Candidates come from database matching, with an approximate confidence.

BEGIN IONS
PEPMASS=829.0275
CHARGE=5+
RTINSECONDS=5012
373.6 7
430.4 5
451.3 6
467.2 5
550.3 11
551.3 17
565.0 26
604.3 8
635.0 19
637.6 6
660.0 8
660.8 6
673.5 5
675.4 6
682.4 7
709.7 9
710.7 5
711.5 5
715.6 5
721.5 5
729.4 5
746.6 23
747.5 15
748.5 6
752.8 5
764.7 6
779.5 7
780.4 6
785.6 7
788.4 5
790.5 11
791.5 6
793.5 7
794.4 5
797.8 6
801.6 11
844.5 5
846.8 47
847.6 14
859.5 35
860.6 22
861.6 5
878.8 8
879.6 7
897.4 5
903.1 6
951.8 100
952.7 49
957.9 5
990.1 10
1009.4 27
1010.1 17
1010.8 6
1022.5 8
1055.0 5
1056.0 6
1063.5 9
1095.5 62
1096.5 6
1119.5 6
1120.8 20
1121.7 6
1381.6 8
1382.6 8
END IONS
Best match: (+304.21)-EAVAALPSDVTTQSVM(+15.99)GFDPLPPVDTIYSYVRPER (0.90)
Chemical formula: C178[13C]7H290N45[15N]O59S
Calculated mass: 4140.1032 Da
Error: -0.5 ppm
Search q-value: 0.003
Measured neutral mass: 4140.101 Da
Stretches of unproven order: E1-V3, P7-F18, P22-R35
Ions assigned: y14++ at 846.8; y15++ at 903.1; y16++ at 951.8; y17++ at 1009.4; b3 at 604.3; b4 at 675.4; b5 at 746.6; b6 at 859.5; b19++ at 1120.8; y6-H2O at 801.6; b6 13C at 860.6

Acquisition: In terms of species, the sample is from Rattus rattus. Sample details: material: INS-1E insulinoma cells; strain: INS-1E. The proteins were cleaved with trypsin. Acquired on LTQ Orbitrap Velos with CID. Fragments were measured at unit resolution, so match them within 0.5 m/z.